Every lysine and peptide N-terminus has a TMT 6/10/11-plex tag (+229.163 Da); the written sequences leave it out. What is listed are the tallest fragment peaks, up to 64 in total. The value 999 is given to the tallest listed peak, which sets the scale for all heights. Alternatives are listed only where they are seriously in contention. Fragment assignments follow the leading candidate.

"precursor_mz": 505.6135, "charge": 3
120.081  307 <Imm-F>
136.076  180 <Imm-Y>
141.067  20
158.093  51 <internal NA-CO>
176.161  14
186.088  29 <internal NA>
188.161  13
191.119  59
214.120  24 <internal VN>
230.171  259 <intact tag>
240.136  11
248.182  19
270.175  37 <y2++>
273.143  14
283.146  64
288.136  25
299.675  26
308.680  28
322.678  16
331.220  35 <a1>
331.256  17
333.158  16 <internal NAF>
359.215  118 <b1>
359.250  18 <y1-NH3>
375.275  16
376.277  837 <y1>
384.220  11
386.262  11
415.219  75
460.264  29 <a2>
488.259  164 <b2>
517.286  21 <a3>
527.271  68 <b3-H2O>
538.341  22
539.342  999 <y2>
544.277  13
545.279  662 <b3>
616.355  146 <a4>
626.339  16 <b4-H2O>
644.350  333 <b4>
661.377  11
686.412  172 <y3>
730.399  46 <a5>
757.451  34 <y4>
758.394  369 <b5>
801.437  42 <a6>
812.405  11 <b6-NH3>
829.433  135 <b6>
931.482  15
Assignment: EEGVNAFYK
Confidence: 99%
Close rivals: -
Molecular formula: C64[13C]8H109N13[15N]2O20
Calculated mass: 1513.8182 Da
Precursor mass error: +0.3 ppm
Explained intensity: 91%
Cleavages seen: 8 of 8
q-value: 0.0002
Taxon: Drosophila melanogaster
Observed mass: 1513.819 Da
Order taken from the database: none

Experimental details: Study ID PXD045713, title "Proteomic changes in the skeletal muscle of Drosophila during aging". Species of origin: Drosophila melanogaster. Conditions of this sample: run type: fraction series; strain: w1118; material: thorax (skeletal muscle), male; mixed conditions: age 1 week and 8 weeks; fraction: 14. The digest was prepared with trypsin. Spectra from Orbitrap Fusion, fragmentation method HCD.